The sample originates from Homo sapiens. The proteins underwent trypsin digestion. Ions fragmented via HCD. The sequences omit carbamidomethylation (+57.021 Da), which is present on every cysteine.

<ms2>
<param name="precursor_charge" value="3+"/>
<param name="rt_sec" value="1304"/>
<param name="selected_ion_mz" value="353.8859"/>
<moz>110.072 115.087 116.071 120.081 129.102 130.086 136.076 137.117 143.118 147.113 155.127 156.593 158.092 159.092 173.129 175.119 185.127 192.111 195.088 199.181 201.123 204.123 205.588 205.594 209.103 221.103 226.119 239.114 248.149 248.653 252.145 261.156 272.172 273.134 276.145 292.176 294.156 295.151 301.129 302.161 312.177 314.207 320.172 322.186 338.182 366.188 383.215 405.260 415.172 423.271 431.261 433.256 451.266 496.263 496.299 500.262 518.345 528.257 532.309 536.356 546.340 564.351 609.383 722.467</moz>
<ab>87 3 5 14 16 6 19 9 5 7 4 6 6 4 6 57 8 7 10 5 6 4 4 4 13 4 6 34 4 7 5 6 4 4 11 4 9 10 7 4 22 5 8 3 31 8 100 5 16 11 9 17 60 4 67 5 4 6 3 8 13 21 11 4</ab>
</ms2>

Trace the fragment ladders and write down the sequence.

A precursor at m/z 353.8859 with charge 3+ means a neutral mass of 1058.636 Da.

y series read C-terminus first; origin at water plus a proton (19.018):
y1 175.119: +156.101 = R
y2 312.177: +137.058 = H
y3 383.215: +71.038 = A
y4 496.299: +113.084 = L/I
y5 609.383: +113.084 = L/I
y6 722.467: +113.084 = L/I
What is left from the last y ion to MH+: 337.18 = a gap, not read here

b fragments, read from the N-terminus, starting with one proton (1.007):
b2 239.114: +238.107 = a gap that may be H + T (this step gives no order)
b3 338.182: +99.068 = V
b4 451.266: +113.084 = L/I
b5 564.351: +113.085 = L/I

Partial sequence: [238.107 Da]VLLLAHR. L = Leu or Ile.

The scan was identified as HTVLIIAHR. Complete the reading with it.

238.107: HT, 238.107 by calculation
Calculated mass 1058.635 Da; observed 1058.636 Da.

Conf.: 99%
Peak identities: 175.119 = y1, 312.177 = y2, 156.593 = y2++, 383.215 = y3, 192.111 = y3++, 496.299 = y4, 248.653 = y4++, 609.383 = y5, 722.467 = y6, 239.114 = b2, 338.182 = b3, 451.266 = b4, 564.351 = b5, 158.092 = y1-NH3, 295.151 = y2-NH3, 366.188 = y3-NH3, 221.103 = b2-H2O, 320.172 = b3-H2O, 433.256 = b4-H2O, 546.340 = b5-H2O, 423.271 = a4, 536.356 = a5, 173.129 = internal TV-CO, 185.127 = internal IA, 201.123 = internal TV, 209.103 = internal AH, 314.207 = internal TVL, 322.186 = internal IAH, 110.072 = immonium H